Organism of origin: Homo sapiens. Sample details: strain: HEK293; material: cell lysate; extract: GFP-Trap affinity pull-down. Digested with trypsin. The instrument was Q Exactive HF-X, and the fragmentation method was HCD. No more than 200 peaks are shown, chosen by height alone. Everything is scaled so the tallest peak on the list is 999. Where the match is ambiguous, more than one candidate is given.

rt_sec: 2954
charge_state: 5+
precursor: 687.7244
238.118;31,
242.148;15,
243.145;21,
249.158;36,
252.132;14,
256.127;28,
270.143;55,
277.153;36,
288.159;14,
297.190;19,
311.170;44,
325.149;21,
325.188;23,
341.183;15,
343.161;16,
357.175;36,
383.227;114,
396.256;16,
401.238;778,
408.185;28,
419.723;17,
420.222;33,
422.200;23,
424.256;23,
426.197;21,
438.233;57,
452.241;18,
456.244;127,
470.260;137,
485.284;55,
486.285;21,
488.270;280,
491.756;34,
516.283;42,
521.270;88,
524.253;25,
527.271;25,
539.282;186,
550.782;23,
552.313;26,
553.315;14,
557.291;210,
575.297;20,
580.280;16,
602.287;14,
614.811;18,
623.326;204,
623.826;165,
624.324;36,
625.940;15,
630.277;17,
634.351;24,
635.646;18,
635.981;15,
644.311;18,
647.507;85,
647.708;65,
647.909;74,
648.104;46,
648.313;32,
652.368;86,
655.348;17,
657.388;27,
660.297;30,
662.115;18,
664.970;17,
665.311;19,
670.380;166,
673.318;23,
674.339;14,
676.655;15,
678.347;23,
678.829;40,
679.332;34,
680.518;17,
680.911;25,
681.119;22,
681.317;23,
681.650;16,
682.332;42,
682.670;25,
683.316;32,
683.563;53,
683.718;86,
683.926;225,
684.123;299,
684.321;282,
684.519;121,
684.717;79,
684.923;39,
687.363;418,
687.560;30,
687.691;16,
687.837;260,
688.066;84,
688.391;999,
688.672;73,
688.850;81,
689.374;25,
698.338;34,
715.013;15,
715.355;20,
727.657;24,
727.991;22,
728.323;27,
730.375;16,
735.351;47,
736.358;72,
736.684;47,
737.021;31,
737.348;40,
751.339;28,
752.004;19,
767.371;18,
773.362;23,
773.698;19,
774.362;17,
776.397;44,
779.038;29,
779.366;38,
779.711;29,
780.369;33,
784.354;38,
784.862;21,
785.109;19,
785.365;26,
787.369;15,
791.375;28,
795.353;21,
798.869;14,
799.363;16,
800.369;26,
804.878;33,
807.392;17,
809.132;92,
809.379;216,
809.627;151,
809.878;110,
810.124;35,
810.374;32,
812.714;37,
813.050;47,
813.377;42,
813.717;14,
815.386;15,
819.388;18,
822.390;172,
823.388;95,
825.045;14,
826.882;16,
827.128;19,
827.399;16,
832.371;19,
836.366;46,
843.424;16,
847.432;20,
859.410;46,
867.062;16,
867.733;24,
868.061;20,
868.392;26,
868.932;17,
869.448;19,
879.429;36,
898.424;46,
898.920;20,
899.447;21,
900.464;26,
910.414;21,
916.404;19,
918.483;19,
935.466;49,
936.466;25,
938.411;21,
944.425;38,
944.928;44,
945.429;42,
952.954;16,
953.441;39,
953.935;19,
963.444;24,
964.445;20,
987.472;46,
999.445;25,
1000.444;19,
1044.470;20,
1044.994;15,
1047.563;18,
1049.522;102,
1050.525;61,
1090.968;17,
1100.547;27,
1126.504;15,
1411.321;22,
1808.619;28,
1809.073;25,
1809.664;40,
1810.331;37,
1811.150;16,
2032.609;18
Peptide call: SDVNKEYYTQNMEREISNSDGTRPVGM(+15.99)LGK
ID confidence: fairly confident, 90%
Alternatives: none
Chemical formula: C142H228N42O53S2; Calculated mass: 3433.5878 Da; Mass error: -0.6 ppm; Backbone bonds with an ion: 10 of 29; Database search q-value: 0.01; From protein: Pre-mRNA-splicing factor RBM22 (RBM22, Q9NW64); Protein's organism: Homo sapiens; Order not fixed by the main ion series: S1-E6, M12-E15, I16-S17, N18-D20, G21-V25, G26-K30
Fragment ions: y5 at 521.270 | y10 2+ at 516.283 | y13 2+ at 674.339 | y19 3+ at 698.338 | y20 3+ at 736.358 | y21 3+ at 779.038 | y22 3+ at 812.714 | y23 3+ at 867.062 | b6 at 673.318 | b7 at 836.366 | b8 at 999.445 | b15 2+ at 944.425 | b17 2+ at 1044.470 | p-H2O 5+ at 684.123 | p-NH3 5+ at 684.321 | p-NH3 5+ M+1 at 684.519 | p-NH3 5+ M+2 at 684.717 | p-NH3 5+ M+3 at 684.923 | y21 3+ M+1 at 779.366 | y22 3+ M+1 at 813.050 | b15 2+ M+1 at 944.928 | b15 2+ M+2 at 945.429 | b8 M+1 at 1000.444
Further peaks fit a co-eluting peptide: GAPVNISSSDLTGR (2+), giving b4 at 325.188 | b6 at 552.313 | y8 at 822.390 | y10 at 1049.522